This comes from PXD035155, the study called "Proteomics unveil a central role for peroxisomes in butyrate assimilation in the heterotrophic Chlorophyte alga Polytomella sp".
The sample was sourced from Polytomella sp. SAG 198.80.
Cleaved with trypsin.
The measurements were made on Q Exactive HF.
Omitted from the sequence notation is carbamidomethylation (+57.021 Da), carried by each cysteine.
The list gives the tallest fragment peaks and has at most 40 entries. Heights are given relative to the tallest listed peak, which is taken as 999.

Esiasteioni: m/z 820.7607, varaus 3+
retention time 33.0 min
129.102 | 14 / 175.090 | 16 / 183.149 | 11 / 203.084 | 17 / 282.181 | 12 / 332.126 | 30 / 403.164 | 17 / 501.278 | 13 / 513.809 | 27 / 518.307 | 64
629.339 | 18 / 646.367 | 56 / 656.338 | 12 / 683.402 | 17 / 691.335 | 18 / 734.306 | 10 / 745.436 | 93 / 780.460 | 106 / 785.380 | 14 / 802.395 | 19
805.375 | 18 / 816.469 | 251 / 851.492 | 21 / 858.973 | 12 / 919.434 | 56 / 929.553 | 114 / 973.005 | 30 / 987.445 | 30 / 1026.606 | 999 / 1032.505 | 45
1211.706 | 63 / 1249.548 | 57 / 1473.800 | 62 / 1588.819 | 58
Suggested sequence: AMEALNNKDFDGKPLAVQPFVR (prob. 99%)
Molecular formula: C110H174N30O32S; Precursor mass error: -1.2 ppm; Precursor neutral mass: 2459.260 Da; Order not fixed by the main ion series: A1-M2, K8-D9, F10-D11, G12-K13, P19-R22
Labelled peaks:
a(2) 175.090
b(2) 203.084
internal-PLA 282.181
b(3) 332.126
b(4) 403.164
y(4)-NH3 501.278
y(9)++ 513.809
y(4) 518.307
y(5)-NH3 629.339
y(5) 646.367
y(6) 745.436
y(7) 816.469
y(15)++ 858.973
y(8) 929.553
y(17)++ 973.005
b(9) 987.445
y(9) 1026.606
b(11) 1249.548
y(13) 1473.800